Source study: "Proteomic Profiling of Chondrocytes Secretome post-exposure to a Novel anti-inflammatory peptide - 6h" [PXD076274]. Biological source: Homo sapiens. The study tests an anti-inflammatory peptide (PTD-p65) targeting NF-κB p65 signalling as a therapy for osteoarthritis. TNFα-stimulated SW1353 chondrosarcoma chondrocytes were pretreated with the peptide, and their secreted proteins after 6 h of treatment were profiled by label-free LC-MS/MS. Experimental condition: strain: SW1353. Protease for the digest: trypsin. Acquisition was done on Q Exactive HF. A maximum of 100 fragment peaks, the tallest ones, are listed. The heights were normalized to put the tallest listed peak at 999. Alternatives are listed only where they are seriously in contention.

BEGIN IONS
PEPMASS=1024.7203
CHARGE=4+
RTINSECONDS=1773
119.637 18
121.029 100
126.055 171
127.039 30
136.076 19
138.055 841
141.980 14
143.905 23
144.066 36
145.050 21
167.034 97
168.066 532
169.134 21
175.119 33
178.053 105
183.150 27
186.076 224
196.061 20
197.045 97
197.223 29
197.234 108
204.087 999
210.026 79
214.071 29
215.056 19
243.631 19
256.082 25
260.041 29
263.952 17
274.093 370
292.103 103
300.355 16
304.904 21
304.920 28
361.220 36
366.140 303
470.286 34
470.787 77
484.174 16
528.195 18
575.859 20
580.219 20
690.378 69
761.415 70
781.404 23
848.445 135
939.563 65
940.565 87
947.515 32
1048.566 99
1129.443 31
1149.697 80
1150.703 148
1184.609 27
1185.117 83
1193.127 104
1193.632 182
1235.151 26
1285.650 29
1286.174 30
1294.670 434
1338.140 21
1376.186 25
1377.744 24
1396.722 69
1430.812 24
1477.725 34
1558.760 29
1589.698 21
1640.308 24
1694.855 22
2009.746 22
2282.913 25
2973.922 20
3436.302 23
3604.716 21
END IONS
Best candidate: GC(+57.02)LLLSHLN(+1710.60)ETVTVSASLESVR
Probability: 90%
Chemical formula: C166H279N33O83S | Calculated monoisotopic mass: 4094.8346 Da | Share of listed intensity explained: 67% | Bonds covered: 9 of 21 | Precursor neutral mass: 4094.852 Da | Order taken from the database: G1-H7, L8-N9, E10-V12, S17-E19, S20-V21
Identified fragments: 204.087 oxonium HexNAc, 138.055 oxonium HexNAc fragment, 168.066 oxonium HexNAc-2H2O, 1294.670 Y1++, 274.093 oxonium NeuAc-H2O, 366.140 oxonium HexHexNAc, 186.076 oxonium HexNAc-H2O, 1193.632 Y0++ isotope, 848.445 y8+, 1193.127 Y0++, 292.103 oxonium NeuAc, 1048.566 y10+, 761.415 y7+, 690.378 y6+, 361.220 y3+, 144.066 oxonium HexNAc fragment, 175.119 y1+, 947.515 y9+, 1377.744 y13+, 781.404 b7+, 528.195 oxonium Hex2HexNAc